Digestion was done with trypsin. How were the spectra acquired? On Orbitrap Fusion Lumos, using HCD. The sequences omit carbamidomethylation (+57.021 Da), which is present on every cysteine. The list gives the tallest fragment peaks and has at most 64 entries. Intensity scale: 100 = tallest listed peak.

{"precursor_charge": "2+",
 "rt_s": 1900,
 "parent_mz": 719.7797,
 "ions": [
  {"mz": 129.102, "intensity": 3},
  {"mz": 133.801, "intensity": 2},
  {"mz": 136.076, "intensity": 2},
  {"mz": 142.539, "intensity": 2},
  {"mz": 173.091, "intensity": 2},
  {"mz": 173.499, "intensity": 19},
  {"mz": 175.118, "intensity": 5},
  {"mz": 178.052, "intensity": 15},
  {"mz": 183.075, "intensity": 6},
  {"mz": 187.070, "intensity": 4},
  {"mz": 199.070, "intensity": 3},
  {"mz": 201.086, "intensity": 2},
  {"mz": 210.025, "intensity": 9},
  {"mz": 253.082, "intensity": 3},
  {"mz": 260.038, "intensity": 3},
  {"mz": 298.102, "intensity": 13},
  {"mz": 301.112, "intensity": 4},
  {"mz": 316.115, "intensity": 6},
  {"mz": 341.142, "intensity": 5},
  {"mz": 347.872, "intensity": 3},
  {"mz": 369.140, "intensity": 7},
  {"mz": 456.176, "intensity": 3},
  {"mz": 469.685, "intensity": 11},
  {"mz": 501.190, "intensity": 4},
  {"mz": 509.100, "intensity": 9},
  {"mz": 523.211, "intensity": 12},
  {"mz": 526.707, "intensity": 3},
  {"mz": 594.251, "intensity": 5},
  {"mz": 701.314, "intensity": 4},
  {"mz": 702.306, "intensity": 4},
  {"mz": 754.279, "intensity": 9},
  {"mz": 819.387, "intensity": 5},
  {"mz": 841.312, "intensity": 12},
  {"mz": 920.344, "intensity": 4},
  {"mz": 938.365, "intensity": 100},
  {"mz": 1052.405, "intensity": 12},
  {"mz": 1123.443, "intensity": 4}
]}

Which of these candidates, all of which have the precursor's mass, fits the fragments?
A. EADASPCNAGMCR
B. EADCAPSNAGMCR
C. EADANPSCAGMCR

C (EADANPSCAGMCR).

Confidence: near certain, 99%
Annotation:
173.091: a2
175.118: y1
183.075: b2-H2O
187.070: AD internal
201.086: b2
298.102: b3-H2O
301.112: DAN internal
316.115: b3
369.140: b4-H2O
469.685: y8 2+
501.190: b5
523.211: y4
526.707: y9 2+
594.251: y5
754.279: y6
841.312: y7
920.344: y8-H2O
938.365: y8
1052.405: y9
1123.443: y10